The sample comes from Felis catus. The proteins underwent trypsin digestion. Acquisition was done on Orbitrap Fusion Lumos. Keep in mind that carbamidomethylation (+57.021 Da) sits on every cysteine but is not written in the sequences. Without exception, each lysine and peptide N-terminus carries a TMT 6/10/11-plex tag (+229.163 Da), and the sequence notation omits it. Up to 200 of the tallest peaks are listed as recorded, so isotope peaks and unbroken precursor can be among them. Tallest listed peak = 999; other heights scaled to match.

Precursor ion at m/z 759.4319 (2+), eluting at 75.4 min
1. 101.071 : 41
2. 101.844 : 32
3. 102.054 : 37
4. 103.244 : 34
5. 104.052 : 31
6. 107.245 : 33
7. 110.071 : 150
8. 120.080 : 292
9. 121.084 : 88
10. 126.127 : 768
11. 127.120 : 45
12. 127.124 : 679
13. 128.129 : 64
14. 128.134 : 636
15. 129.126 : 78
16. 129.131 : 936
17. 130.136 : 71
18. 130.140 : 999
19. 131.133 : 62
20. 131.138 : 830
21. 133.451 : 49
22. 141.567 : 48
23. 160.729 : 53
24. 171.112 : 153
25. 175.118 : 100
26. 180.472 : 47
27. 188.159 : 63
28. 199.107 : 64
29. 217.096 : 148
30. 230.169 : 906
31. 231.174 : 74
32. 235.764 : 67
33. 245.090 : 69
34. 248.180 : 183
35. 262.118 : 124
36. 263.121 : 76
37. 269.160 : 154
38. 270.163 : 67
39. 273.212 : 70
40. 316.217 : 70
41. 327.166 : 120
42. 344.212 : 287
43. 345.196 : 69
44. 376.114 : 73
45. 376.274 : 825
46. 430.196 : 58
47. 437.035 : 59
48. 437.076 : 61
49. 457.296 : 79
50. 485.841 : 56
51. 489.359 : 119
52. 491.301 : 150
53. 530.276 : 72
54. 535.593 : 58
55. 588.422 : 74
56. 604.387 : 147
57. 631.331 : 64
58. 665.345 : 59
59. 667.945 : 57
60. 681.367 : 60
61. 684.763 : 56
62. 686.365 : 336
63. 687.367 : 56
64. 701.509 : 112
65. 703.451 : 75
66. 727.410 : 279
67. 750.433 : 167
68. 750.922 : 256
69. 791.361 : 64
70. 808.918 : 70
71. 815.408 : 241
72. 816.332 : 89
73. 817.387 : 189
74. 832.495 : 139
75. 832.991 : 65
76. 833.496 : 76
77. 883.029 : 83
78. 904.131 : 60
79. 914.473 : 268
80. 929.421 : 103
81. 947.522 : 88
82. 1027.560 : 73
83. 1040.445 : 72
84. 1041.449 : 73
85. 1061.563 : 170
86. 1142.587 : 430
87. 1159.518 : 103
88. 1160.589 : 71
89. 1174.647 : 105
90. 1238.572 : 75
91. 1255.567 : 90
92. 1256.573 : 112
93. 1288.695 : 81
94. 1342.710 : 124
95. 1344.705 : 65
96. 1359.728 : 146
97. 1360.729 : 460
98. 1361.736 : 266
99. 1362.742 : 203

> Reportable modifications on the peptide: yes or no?
No.

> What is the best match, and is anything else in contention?
NLNDEVLDK (confidence 0.99)

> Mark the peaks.
y1 376.274, y2 491.301, y3 604.387, y4 703.451, y5 832.495, y6 947.522, y7 1061.563, y8 1174.647, b1 344.212, b2 457.296, b4 686.365, b5 815.408, b6 914.473, b7 1027.560, b8 1142.587, a1 316.217, p-NH3++ 750.922, imm(E) 102.054, cleaved tag 230.169, reporter 126.127, reporter 127.120, reporter 127.124, reporter 128.129, reporter 128.134, reporter 129.126, reporter 129.131, reporter 130.136, reporter 130.140, reporter 131.133, reporter 131.138, cleaved tag iso1 231.174, b4 iso1 687.367, y5 iso1 833.496

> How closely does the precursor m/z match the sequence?
Calculation gives m/z 759.4324, hence an error of -0.7 ppm.